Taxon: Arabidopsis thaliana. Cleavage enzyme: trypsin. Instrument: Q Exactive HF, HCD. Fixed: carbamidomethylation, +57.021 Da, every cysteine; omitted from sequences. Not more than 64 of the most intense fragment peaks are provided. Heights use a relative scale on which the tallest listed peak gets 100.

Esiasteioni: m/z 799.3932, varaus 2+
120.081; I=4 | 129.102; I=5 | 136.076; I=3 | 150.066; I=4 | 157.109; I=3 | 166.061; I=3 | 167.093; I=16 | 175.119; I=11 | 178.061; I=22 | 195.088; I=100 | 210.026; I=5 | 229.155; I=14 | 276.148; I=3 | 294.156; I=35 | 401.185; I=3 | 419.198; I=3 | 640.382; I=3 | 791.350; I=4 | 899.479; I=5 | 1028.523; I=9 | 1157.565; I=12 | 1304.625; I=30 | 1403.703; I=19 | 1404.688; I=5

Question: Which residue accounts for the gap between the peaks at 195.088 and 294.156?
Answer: The separation is 99.068, consistent with valine (V) at residue mass 99.068.

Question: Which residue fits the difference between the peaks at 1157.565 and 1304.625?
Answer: Gap 147.060: phenylalanine (F), residue mass 147.068.

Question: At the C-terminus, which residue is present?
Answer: L/I = leucine or isoleucine.

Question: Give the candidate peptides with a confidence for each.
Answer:
- GHVFEEMQRPGTPL (99%)

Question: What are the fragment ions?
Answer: b2 (195.088) | b3 (294.156) | y11 (1304.625) | y12 (1403.703) | a2 (167.093) | y2 (229.155) | y10 (1157.565) | y9 (1028.523) | y8 (899.479) | Imm-F (120.081) | b3-18 (276.148) | y6 (640.382)

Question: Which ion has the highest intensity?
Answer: Assignment for m/z 195.088: b2, i.e. the first 2 residues (GH), charge 1+.

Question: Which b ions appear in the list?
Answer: b2 and b3.

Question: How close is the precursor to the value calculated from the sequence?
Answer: From the calculated m/z, 799.3932, an error of 0.0 ppm follows.

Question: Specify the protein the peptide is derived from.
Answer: Elongation factor 2 (LOS1, Q9ASR1), residues 753 to 766; it is shared, with other genes numbering 6.